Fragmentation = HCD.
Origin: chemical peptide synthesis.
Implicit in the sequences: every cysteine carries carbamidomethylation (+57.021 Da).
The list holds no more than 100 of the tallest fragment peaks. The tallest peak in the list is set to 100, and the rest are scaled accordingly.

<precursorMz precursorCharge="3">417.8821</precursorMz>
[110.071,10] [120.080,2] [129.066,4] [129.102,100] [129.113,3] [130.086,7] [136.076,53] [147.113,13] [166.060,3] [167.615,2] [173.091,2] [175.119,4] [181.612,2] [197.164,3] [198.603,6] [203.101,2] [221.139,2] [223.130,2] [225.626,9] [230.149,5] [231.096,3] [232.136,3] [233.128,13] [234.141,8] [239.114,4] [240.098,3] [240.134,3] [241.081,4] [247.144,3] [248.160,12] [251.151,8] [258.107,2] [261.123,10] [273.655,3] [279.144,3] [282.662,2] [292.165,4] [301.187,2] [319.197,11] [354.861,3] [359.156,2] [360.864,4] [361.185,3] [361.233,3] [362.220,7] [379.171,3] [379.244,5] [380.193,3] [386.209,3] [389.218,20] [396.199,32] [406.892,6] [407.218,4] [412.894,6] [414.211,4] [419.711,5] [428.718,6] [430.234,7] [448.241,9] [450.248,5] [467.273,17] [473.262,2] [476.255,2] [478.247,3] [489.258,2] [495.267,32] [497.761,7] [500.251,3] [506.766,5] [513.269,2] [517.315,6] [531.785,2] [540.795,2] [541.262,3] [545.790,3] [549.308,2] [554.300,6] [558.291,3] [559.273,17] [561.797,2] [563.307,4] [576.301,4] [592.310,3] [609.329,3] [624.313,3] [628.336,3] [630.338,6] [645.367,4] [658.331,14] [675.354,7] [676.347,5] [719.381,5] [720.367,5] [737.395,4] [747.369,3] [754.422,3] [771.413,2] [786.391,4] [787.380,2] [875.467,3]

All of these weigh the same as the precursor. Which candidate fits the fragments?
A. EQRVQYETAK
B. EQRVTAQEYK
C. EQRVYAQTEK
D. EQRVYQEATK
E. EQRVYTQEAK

D; EQRVYQEATK. How many b and y ions does each candidate match? 9 for A, 8 for B, 10 for C, 12 for D and 9 for E.

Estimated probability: 0.99
Identified fragments: y1-H2O = 129.102, imm(Y) = 136.076, b4-H2O = 495.267, b3-H2O = 396.199, y5-NH3 = 559.273, b5-H2O = 658.331, y1 = 147.113, y2 = 248.160, y3 = 319.197, y4 = 448.241, y1-NH3 = 130.086, y4-H2O = 430.234, y8++ = 497.761, b3-H2O++ = 198.603, b5 = 676.347, y2-H2O = 230.149, y7++ = 419.711, y5 = 576.301, b3 = 414.211, b2-NH3 = 241.081, b6-H2O = 786.391, b2-H2O = 240.098, imm(R) = 129.113, y5-H2O = 558.291, y6-H2O++ = 361.185, a3 = 386.209, y8-NH3++ = 489.258, y9++ = 561.797, y3-H2O = 301.187, int. AT = 173.091, b2 = 258.107, b6-NH3 = 787.380, b4 = 513.269